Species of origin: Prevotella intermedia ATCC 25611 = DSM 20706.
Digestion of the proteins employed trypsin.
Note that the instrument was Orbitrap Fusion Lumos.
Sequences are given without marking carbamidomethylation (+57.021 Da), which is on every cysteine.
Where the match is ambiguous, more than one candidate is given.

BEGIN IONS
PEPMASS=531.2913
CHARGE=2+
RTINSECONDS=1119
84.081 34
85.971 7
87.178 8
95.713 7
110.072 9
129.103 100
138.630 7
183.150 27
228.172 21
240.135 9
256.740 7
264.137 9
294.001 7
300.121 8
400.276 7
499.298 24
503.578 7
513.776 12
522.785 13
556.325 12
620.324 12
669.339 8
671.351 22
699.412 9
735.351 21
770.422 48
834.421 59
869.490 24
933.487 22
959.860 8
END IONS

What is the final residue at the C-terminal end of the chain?
Residue: arginine (R).

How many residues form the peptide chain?
It has 9 residues.

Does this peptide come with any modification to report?
Yes, record oxidation on M6.

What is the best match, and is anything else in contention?
KVVDAM(ox)VQR
Est. probability: 99%

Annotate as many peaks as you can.
imm. K-NH3 84.081
b2 228.172
precursor-CH4SO++ 499.298
precursor-NH3++ 522.785
y5-CH4SO 556.325
y5 620.324
y6-CH4SO 671.351
y6 735.351
y7-CH4SO 770.422
y7 834.421
y8-CH4SO 869.490
y8 933.487

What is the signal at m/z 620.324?
Peak m/z 620.324 -> y5: the last 5 residues (AMVQR), charge 1+.

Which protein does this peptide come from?
hydroxymethylpyrimidine kinase (PIOMA14_I_1182, A0A0S3UJM9), residues 130 to 138; number of other genes with the same peptide: 13.

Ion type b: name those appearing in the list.
b2.

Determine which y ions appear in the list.
y5, y6, y7 and y8.